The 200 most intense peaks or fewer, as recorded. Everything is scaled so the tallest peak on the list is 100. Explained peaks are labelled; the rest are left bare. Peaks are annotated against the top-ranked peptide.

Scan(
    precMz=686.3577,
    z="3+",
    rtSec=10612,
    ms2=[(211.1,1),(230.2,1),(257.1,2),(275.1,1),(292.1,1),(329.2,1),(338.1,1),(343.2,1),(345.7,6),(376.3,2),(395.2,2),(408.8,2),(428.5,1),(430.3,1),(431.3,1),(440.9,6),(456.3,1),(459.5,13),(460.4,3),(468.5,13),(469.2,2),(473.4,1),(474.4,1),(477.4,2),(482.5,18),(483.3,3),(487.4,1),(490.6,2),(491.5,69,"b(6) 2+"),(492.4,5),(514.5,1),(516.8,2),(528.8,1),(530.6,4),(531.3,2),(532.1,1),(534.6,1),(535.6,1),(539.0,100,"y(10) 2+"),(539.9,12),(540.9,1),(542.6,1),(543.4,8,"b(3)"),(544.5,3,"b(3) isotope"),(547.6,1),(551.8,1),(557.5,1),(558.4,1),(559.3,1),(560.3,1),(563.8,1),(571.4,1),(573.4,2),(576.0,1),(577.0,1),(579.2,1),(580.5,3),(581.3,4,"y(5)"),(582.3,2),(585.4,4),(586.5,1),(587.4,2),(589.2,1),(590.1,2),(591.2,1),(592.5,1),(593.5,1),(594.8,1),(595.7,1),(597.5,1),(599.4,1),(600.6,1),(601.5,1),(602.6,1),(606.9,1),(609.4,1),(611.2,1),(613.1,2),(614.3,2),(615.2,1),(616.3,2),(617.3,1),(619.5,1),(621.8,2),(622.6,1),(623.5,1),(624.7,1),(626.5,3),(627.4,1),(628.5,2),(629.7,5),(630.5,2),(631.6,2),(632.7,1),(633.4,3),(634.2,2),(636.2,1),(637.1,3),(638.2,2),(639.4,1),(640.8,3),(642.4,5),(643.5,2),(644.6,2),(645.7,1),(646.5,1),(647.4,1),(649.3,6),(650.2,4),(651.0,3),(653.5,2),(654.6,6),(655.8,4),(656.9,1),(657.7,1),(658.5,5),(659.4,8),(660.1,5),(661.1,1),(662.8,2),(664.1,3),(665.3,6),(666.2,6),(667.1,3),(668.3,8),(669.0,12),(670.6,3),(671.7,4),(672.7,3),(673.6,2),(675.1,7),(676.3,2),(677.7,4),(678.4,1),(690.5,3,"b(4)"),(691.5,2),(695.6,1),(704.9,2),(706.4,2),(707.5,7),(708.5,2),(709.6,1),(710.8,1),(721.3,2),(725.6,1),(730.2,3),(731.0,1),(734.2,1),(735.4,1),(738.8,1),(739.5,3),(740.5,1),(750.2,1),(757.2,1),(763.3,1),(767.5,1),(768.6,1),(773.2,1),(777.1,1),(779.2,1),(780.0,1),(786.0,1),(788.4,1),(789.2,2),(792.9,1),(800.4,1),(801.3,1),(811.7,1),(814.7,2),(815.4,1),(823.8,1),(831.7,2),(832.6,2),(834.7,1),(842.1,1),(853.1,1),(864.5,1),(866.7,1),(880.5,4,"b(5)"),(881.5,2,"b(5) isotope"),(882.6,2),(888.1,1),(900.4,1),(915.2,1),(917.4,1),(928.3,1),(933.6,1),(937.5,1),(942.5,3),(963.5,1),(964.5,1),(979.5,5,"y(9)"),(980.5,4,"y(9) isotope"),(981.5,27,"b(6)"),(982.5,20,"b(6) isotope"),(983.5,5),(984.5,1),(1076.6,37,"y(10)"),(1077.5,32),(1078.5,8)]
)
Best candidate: (+229.16)-VTIM(+15.99)W(+3.99)TPPDSVVSGYR [0.90]
PTMs: a TMT 6/10/11-plex tag on the N-terminus, oxidation on M4 and oxidation to kynurenine on W5; Chemical formula: C89[13C]4H146N21[15N]O28S; Theoretical neutral mass: 2056.0502 Da; Precursor error: +0.5 ppm; Intensity explained: 39%; Bonds covered: 6 of 15; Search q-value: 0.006; Protein's organism: Mus musculus

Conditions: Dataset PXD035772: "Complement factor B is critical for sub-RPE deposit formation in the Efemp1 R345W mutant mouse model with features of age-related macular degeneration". Taxonomy: Mus musculus. Digestion enzyme: trypsin. Data were collected with CID fragmentation on Orbitrap Fusion Lumos. Low-resolution MS/MS; allow 0.5 m/z on fragment masses.